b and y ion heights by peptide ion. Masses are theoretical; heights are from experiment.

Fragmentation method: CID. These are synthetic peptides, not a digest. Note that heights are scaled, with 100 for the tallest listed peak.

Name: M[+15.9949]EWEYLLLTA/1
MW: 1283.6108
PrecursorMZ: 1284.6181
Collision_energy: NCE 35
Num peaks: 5
755.271 2 b5
868.355 13 b6
981.439 44 b7
1094.523 100 b8
1195.570 86 b9

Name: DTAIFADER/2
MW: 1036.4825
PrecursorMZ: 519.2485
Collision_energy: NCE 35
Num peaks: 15
217.082 4 b2
288.119 18 b3
304.162 5 y2
375.693 2 y6^2
401.203 44 b4
411.211 4 y7^2
419.188 9 y3
461.735 1 y8^2
490.226 24 y4
548.271 11 b5
619.309 7 b6
637.294 100 y5
734.336 3 b7
750.378 23 y6
821.415 16 y7

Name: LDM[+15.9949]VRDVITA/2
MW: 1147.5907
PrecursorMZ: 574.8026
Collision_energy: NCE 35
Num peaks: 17
191.103 22 y2
229.118 2 b2
304.187 5 y3
403.255 2 y4
423.213 6 b7^2
460.747 3 y8^2
475.222 5 b4
479.755 22 b8^2
518.282 3 y5
530.279 62 b9^2
631.323 5 b5
674.383 3 y6
746.350 3 b6
773.452 2 y7
845.419 27 b7
920.487 2 y8
958.503 100 b8

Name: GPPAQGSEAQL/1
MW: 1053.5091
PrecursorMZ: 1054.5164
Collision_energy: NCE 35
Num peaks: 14
323.171 5 b4
451.230 26 b5
460.240 2 y4
508.251 9 b6
547.272 4 y5
595.283 8 b7
604.294 4 y6
724.326 34 b8
732.352 19 y7
795.363 50 b9
803.389 3 y8
900.442 50 y9
923.422 100 b10
997.495 9 y10

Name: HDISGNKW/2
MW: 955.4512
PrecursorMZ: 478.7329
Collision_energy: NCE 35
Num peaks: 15
205.097 36 y1
227.108 4 b4^2
253.093 89 b2
333.192 14 y2
366.177 35 b3
376.688 6 b7^2
447.235 9 y3
453.209 28 b4
504.257 8 y4
510.231 26 b5
591.289 39 y5
624.274 65 b6
704.373 69 y6
752.369 100 b7
819.400 45 y7

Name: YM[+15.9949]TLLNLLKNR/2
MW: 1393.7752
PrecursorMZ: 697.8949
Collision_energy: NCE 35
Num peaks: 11
289.162 20 y2
311.106 20 b2
417.257 60 y3
530.341 40 y4
542.846 60 y9^2
616.363 40 y10^2
643.425 40 y5
757.468 100 y6
870.552 80 y7
983.636 40 y8
1084.684 100 y9

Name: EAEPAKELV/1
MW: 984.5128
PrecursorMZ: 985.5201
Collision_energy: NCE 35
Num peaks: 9
488.308 16 y4
498.219 5 b5
559.345 2 y5
626.314 10 b6
656.398 100 y6
755.357 36 b7
785.440 9 y7
856.477 11 y8
868.441 90 b8

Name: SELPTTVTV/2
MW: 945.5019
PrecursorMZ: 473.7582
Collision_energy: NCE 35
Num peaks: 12
217.082 25 b2
219.134 33 y2
318.202 21 y3
330.166 33 b3
419.250 8 y4
427.219 12 b4
528.266 8 b5
617.350 54 y6
629.314 29 b6
728.383 58 b7
730.435 12 y7
829.430 100 b8

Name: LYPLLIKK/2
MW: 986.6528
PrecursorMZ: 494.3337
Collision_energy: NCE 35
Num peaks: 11
277.155 19 b2
356.260 45 y6^2
388.292 4 y3
437.792 6 y7^2
487.292 3 b4
501.376 2 y4
600.376 1 b5
614.460 4 y5
711.513 100 y6
713.460 4 b6
841.555 1 b7

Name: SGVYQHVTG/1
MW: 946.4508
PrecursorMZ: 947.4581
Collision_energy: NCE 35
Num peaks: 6
413.214 6 y4
541.273 2 y5
672.310 21 b6
704.336 3 y6
771.378 100 b7
872.426 26 b8

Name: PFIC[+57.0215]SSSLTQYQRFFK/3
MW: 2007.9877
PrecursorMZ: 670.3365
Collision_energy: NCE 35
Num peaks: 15
245.128 7 b2
358.213 2 b3
518.243 2 b4
559.293 4 y8^2
597.351 1 y4
605.275 2 b5
659.351 2 y10^2
702.867 2 y11^2
725.409 2 y5
746.383 7 y12^2
826.398 53 y13^2
882.941 100 y14^2
888.473 3 y6
931.948 1 b15^2
956.475 28 y15^2

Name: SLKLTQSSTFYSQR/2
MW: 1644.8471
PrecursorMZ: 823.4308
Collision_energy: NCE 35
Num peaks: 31
329.218 7 b3
390.210 16 y3
423.240 2 b8^2
442.302 29 b4
444.714 5 y7^2
488.230 5 y8^2
543.350 16 b5
553.273 25 y4
602.783 4 y10^2
628.830 7 b11^2
659.325 7 y11^2
671.409 27 b6
672.346 5 b12^2
700.341 20 y5
723.373 100 y12^2
736.375 7 b13^2
758.441 29 b7
779.915 23 y13^2
801.389 73 y6
845.473 9 b8
888.421 29 y7
946.520 9 b9
975.453 46 y8
1093.589 11 b10
1103.512 43 y9
1204.559 77 y10
1256.652 12 b11
1317.643 48 y11
1343.684 2 b12
1445.738 4 y12
1471.743 2 b13

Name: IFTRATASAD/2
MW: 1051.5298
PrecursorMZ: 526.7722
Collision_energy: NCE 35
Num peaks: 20
205.082 27 y2
261.160 24 b2
292.114 26 y3
362.207 4 b3
363.151 28 y4
381.219 4 b7^2
424.735 14 b8^2
460.253 72 b9^2
464.199 11 y5
470.230 5 y9^2
518.309 74 b4
535.236 4 y6
589.346 16 b5
690.393 64 b6
691.337 30 y7
761.430 89 b7
792.385 100 y8
848.462 66 b8
919.500 23 b9
939.453 8 y9